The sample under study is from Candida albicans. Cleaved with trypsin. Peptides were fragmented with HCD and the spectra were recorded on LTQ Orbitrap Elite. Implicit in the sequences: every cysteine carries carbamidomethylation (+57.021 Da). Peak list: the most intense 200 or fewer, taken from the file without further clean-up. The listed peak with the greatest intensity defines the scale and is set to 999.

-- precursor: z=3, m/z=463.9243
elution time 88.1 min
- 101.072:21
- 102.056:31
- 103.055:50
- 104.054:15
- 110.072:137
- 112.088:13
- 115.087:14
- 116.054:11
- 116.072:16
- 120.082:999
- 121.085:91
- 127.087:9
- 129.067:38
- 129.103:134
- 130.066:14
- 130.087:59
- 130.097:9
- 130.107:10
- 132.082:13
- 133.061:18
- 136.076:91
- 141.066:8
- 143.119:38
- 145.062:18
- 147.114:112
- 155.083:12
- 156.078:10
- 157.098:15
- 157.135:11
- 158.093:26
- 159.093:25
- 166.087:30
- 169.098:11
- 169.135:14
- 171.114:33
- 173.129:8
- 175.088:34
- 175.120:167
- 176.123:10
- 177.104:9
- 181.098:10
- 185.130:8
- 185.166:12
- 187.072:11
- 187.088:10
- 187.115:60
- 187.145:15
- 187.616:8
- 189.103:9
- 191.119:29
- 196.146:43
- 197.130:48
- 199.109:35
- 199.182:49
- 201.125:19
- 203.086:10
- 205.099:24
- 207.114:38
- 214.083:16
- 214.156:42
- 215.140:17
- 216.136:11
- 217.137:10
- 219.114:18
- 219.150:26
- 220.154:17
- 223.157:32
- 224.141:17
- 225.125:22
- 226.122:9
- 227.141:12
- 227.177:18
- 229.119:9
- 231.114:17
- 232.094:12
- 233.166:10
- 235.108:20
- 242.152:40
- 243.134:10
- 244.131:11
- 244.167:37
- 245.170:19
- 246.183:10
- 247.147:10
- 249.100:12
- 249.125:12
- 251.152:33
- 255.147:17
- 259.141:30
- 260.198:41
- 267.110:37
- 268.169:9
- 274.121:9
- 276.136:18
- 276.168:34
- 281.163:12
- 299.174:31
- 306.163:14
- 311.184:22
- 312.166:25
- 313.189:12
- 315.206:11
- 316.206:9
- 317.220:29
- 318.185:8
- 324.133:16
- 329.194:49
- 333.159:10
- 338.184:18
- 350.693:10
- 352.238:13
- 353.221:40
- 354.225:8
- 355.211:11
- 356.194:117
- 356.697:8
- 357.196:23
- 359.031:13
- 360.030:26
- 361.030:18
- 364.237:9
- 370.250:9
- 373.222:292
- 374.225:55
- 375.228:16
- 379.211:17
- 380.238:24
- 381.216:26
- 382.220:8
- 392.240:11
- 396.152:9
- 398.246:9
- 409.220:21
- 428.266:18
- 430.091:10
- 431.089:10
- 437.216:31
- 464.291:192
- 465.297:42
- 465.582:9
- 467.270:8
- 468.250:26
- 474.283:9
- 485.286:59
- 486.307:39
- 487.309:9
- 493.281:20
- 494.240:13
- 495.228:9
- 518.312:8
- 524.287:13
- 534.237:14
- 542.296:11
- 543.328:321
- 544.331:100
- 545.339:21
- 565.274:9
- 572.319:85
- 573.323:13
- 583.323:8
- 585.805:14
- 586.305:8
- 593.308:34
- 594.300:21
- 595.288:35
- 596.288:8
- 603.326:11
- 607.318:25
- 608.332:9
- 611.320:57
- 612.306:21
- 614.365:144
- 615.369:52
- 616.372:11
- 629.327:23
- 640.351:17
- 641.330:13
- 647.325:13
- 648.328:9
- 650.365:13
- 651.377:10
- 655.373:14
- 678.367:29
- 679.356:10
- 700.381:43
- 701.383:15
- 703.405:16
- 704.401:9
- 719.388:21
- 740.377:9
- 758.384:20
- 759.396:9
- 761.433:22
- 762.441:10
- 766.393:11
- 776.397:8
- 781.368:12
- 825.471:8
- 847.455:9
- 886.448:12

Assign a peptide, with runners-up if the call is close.
QLGVSGSFAGLPTR, firm, 99%

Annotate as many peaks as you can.
175.120 [y1], 276.168 [y2], 373.222 [y3], 187.115 [y3++], 486.307 [y4], 543.328 [y5], 614.365 [y6], 761.433 [y7], 242.152 [b2], 299.174 [b3], 398.246 [b4], 542.296 [b6], 629.327 [b7], 776.397 [b8], 158.093 [y1-NH3], 259.141 [y2-NH3], 355.211 [y3-H2O], 356.194 [y3-NH3], 224.141 [b2-H2O], 225.125 [b2-NH3], 281.163 [b3-H2O], 468.250 [b5-NH3], 524.287 [b6-H2O], 611.320 [b7-H2O], 612.306 [b7-NH3], 758.384 [b8-H2O], 886.448 [b10-H2O], 101.072 [a1], 214.156 [a2], 370.250 [a4], 129.067 [internal AG], 129.103 [internal GV-CO], 143.119 [internal LG-CO], 145.062 [internal SG], 157.098 [internal GV], 171.114 [internal LG], 181.098 [internal PT-H2O], 191.119 [internal FA-CO], 199.109 [internal PT], 207.114 [internal SF-CO], 214.083 [internal SGS-H2O], 219.114 [internal FA], 226.122 [internal GVS-H2O], 232.094 [internal SGS], 235.108 [internal SF], 244.131 [internal GVS], 268.169 [internal GLP], 276.136 [internal FAG], 112.088 [immonium R-NH3], 120.082 [immonium F], 121.085 [immonium F isotope], 176.123 [y1 isotope], 187.616 [y3++ isotope], 357.196 [y3-NH3 isotope], 374.225 [y3 isotope], 375.228 [y3 2nd isotope], 487.309 [y4 isotope], 544.331 [y5 isotope], 545.339 [y5 2nd isotope], 615.369 [y6 isotope], 616.372 [y6 2nd isotope], 762.441 [y7 isotope]

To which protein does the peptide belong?
Mitochondrial thiamine pyrophosphate carrier 1 (MIR1, Q5AP79), residues 264 to 277.

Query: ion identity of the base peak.
It is immonium F at m/z 120.082: the immonium ion of phenylalanine.

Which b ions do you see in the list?
b2, b3, b4, b6, b7 and b8.

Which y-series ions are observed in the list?
y1, y2, y3, y4, y5, y6 and y7.